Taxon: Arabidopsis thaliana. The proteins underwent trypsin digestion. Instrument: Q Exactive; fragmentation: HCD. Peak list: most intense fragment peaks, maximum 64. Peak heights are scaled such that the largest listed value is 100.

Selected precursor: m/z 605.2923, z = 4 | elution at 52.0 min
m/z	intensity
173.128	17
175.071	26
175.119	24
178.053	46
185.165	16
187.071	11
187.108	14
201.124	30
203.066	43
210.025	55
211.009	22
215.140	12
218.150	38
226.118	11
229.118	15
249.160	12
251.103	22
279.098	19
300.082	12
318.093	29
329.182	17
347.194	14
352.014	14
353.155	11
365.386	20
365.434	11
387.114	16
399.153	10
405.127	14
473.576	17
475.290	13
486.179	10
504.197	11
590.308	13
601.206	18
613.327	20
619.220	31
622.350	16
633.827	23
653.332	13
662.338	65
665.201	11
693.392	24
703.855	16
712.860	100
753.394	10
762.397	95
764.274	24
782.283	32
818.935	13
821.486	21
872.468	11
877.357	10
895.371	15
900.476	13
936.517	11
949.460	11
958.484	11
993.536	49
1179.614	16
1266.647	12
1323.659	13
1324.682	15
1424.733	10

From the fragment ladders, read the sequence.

Precursor at m/z 605.2923 and 4+, hence neutral mass 2417.140 Da.

The y-ion series, read from the C-terminus, with a start of 19.018 (water plus a proton):
y2 218.150: +199.132 = perhaps A + K (order unknown)
y3 347.194: +129.044 = E
y4 475.290: +128.096 = K
y5 622.350: +147.060 = F
y6 693.392: +71.042 = A
y7 821.486: +128.094 = K
y8 936.517: +115.031 = D
y9 993.536: +57.019 = G
y10 1179.614: +186.078 = W
y11 1266.647: +87.033 = S
y12 1323.659: +57.012 = G
Remaining mass between the last y ion and MH+: 1094.49 = residues left unassigned

b ladder, read from the N-terminal end, beginning with a proton (1.007):
b2 203.066: +202.059 = perhaps A + M, or D + S (order unknown)
b3 318.093: +115.027 = D
b4 405.127: +87.034 = S
b5 504.197: +99.070 = V
b6 619.220: +115.023 = D
b7 782.283: +163.063 = Y
b8 895.371: +113.088 = L/I

Joining the ladders at b 895.371 and y 1323.659: 200.12 = perhaps L/I + S, or T + V (order unknown)

Combined: [gap 202.059]DSVDYL[gap 200.12]GSWGDKAFKE[gap 199.132]. These steps give only the mass of each gap. L = Leu or Ile.

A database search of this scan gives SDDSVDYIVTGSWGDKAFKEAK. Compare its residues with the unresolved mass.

- SD: calculated 202.059, observed 202.059
- VT: calculated 200.116, observed 200.12
- AK: calculated 199.132, observed 199.132
The peptide's calculated mass is 2417.139 Da.

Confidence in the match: 99%
Fragment ions: 218.15 y2 | 347.19 y3 | 475.29 y4 | 622.35 y5 | 693.39 y6 | 821.49 y7 | 936.52 y8 | 993.54 y9 | 1179.61 y10 | 590.31 y10(2+) | 1266.65 y11 | 633.83 y11(2+) | 1323.66 y12 | 662.34 y12(2+) | 1424.73 y13 | 712.86 y13(2+) | 762.40 y14(2+) | 818.94 y15(2+) | 900.48 y16(2+) | 203.07 b2 | 318.09 b3 | 405.13 b4 | 504.20 b5 | 619.22 b6 | 782.28 b7 | 895.37 b8 | 201.12 y2-17 | 329.18 y3-18 | 653.33 y12-18(2+) | 703.86 y13-18(2+) | 753.39 y14-18(2+) | 949.46 y17-17(2+) | 300.08 b3-18 | 387.11 b4-18 | 486.18 b5-18 | 601.21 b6-18 | 764.27 b7-18 | 877.36 b8-18 | 175.07 a2 | 187.11 internal SV | 251.10 internal DY-28 | 279.10 internal DY